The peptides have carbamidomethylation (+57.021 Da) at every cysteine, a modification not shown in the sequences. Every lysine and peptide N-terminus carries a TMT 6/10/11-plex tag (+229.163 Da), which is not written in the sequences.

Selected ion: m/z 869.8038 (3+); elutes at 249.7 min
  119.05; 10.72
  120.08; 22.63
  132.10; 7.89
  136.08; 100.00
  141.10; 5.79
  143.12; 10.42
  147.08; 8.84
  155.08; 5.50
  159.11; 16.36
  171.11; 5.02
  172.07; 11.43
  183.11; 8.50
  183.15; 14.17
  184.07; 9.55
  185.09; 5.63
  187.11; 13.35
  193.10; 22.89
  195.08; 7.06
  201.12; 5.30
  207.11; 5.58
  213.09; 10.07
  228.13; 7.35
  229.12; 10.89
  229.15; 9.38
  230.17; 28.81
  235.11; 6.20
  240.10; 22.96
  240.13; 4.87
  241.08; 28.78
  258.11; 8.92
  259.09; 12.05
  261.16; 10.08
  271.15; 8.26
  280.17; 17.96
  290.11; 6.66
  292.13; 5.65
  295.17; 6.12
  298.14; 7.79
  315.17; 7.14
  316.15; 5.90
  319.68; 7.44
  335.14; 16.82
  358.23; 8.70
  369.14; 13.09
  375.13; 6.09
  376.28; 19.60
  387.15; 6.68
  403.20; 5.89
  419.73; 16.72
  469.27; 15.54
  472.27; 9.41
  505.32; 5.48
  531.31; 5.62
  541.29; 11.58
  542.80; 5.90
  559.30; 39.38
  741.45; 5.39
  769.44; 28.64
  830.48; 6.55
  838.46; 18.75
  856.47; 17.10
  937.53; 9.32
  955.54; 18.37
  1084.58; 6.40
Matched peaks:
136.08  immonium Y
559.30  b3
230.17  intact tag
769.44  b5
838.46  b6-H2O
955.54  b7
856.47  b6
335.14  int NGY
369.14  int EEQ-H2O
541.29  b3-H2O
472.27  b2
937.53  b7-H2O
358.23  b1
132.10  y1
298.14  int SVE-H2O
387.15  int EEQ
1084.58  b8
295.17  y2
316.15  int SVE
292.13  int YAG
531.31  a3
741.45  a5
Plausible peptides:
#1 QNSPISVEEQVAIIYAGINGYL	probable, 90%
Chemical formula: C115[13C]4H188N27[15N]O37
Monoisotopic mass: 2606.3795 Da
Precursor mass error: +3.9 ppm
Matched intensity: 46%
Bond coverage: 9 of 21
Protein: ATP synthase subunit alpha, chloroplastic (atpA, Q4G397)
Location: 425-446
Observed mass: 2606.390 Da

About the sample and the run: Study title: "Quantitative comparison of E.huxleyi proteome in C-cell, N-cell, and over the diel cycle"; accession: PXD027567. Organism of origin: Emiliania huxleyi. Digestion was done with trypsin. The spectra come from Q Exactive HF, and fragmentation was by HCD.